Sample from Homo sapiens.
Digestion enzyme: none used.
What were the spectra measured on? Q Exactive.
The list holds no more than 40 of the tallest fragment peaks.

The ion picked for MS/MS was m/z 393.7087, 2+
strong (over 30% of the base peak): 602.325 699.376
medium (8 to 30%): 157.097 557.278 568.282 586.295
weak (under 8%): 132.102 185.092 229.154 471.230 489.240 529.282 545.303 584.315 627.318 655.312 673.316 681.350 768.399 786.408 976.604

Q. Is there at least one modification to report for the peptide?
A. No modification to report.

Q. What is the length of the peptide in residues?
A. Residues: 8.

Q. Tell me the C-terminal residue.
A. L/I (leucine or isoleucine).

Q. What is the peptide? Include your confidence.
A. SPGGRAEL - 99%

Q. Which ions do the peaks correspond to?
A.
ion	m/z
y1	132.102
a2	157.097
b2	185.092
y5	545.303
int. PGGRAE	568.282
y6-H2O	584.315
y6	602.325
a7	627.318
b7	655.312
y7	699.376
precursor	786.408

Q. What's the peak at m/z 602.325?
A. m/z 602.325, ion y6, the last 6 residues (GGRAEL), charge 1+.

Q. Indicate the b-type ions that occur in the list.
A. b2 and b7.